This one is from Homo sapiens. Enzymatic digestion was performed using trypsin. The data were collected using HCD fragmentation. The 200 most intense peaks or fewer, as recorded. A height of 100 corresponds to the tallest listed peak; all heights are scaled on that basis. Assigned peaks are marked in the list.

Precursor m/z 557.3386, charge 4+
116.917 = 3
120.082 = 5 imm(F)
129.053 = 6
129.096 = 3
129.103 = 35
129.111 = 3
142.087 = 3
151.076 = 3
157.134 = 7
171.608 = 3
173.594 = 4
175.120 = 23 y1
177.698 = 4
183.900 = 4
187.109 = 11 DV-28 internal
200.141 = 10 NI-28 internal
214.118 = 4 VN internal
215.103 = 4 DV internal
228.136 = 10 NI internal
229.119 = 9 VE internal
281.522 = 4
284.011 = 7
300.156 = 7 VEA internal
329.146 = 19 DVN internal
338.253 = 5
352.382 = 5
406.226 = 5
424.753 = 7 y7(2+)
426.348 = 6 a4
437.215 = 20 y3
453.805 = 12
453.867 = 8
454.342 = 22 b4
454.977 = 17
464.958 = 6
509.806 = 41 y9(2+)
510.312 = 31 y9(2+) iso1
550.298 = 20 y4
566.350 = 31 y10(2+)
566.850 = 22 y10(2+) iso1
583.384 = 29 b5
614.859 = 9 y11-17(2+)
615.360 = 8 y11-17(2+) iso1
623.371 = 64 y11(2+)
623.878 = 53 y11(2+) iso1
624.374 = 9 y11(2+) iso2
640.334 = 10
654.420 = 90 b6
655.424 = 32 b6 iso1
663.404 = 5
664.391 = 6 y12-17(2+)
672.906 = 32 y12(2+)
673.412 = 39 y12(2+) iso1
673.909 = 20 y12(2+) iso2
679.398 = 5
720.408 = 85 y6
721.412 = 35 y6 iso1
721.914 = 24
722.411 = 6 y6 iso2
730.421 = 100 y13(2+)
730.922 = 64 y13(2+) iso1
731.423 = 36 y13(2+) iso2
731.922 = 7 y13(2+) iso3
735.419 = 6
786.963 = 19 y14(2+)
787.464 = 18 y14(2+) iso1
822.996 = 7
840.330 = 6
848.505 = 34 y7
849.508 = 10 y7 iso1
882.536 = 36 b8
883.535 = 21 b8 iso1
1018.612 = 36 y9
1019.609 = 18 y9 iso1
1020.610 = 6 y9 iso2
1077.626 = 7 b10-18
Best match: KLLVEALDVNIGIKGLIFDR, 99%
Mods: none
Calculated mass: 2225.3147 Da
Share of listed intensity explained: 85%
Protein: Gamma-butyrobetaine dioxygenase (BBOX1, O75936)
Residues: 52-71
Observed mass: 2225.325 Da
Order taken from the database: K1-V4, G12-I13, G15-L16, F18-D19